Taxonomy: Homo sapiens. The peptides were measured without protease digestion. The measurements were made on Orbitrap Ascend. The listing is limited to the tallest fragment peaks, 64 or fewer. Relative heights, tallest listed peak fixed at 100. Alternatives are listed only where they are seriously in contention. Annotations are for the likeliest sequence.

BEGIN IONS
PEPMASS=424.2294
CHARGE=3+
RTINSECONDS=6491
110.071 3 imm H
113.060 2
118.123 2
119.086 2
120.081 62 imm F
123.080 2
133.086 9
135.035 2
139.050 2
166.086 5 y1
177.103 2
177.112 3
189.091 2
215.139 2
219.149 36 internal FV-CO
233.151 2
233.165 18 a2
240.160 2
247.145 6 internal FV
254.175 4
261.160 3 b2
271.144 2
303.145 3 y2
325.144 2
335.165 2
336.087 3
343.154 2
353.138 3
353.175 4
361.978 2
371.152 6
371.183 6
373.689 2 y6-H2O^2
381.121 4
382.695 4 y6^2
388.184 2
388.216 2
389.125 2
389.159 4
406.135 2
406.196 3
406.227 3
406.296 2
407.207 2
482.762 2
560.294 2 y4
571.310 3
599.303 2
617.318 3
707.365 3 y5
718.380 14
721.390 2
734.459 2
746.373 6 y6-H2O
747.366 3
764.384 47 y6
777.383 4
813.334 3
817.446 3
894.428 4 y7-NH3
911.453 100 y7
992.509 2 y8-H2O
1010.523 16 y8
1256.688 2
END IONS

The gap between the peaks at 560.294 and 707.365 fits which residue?
Spacing 147.071 -> phenylalanine (F), residue mass 147.068.

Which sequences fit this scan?
IFVFGFRTHF 0.99

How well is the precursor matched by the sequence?
The theoretical m/z is 424.2292, which gives an error of +0.4 ppm.